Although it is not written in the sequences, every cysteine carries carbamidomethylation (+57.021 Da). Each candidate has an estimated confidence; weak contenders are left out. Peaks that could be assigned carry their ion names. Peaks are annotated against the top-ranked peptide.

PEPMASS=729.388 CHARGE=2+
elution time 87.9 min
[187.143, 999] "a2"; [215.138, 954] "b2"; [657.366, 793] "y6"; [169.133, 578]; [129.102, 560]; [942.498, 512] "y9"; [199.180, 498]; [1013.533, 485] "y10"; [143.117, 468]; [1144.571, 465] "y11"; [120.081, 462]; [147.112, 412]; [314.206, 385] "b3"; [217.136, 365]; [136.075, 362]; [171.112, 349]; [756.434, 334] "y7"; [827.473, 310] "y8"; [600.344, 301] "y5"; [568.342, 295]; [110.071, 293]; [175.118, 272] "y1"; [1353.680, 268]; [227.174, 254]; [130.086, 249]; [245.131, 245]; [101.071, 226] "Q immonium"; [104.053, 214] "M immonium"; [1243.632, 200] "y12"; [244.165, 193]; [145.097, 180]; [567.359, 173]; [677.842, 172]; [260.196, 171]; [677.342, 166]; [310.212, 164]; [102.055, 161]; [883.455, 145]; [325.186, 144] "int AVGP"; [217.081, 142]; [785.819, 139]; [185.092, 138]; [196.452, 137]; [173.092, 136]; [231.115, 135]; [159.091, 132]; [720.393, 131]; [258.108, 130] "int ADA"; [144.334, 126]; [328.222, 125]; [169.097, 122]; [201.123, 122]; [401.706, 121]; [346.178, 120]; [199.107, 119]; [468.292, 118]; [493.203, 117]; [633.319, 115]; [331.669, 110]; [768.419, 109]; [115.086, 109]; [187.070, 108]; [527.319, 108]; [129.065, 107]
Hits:
  TLVMADAVGPSLQR | very likely
Modified residues: none; Molecular formula: C62H108N18O20S; Calculated mass: 1456.7708 Da; Bond coverage: 9 of 13; From protein: Proline, glutamate and leucine rich protein 1 (pelp1, A0A671XEJ1); Neutral mass: 1456.761 Da; Order not shown by the fragments: T1-L2, P10-Q13
Probably mixed in: LMTAGGETAPMEIHLQTDAAK (3+, m/z 729.02): y1 147.112, b2 245.131, b3 346.178, y6 633.319, y8 883.455, y12 1353.680

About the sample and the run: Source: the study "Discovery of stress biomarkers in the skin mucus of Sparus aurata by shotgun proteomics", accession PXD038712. The sample was obtained from Sparus aurata. Conditions of this sample: material: skin mucus; treatment: repeated net-handling. Digested with trypsin. Data acquired on Q Exactive.